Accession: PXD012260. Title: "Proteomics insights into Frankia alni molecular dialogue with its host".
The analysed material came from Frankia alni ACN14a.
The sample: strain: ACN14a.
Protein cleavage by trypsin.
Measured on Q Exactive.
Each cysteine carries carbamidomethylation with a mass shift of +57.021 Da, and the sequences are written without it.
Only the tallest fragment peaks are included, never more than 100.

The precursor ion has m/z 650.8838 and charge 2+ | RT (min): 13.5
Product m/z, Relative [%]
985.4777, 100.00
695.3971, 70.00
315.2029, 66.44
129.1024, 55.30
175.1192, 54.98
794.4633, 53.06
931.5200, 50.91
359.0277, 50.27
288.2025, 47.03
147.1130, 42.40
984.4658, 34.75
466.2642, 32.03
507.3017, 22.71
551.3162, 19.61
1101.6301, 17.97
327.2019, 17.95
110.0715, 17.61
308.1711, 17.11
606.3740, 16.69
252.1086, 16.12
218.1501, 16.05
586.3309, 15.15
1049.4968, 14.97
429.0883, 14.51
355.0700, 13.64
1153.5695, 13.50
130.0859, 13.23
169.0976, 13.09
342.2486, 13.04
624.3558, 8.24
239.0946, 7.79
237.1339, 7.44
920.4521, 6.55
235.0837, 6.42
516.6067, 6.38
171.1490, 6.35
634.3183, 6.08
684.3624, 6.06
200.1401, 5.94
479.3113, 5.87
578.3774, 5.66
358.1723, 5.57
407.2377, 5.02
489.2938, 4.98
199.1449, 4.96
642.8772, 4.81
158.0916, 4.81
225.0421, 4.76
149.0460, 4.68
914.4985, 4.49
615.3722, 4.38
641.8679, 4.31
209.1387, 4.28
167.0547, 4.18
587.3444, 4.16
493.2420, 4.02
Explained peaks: 110.0715 is immonium H, 158.0916 is y1-17, 175.1192 is y1, 200.1401 is b2, 209.1387 is internal HV-28, 237.1339 is internal HV, 288.2025 is y2, 308.1711 is internal GLH, 407.2377 is internal GLHV, 466.2642 is y8^2, 479.3113 is a5, 489.2938 is b5-18, 507.3017 is b5, 551.3162 is y10^2, 578.3774 is a6, 606.3740 is b6, 615.3722 is y11^2, 624.3558 is y5, 641.8679 is p-18^2, 695.3971 is y6, 794.4633 is y7, 914.4985 is y8-17, 931.5200 is y8, 1101.6301 is y10
Matches: {"AKGLHVAQAHLR": "99%"}
Modifications: none
Backbone bonds with an ion: 8 of 11
Protein match: Oxidoreductase,alpha subunit (FRAAL1051, Q0RRU9)
Protein positions: 578-589
Taxon: Frankia alni
Precursor neutral mass: 1299.753 Da
Residues whose order the peaks leave open: G3-L4, Q8-H10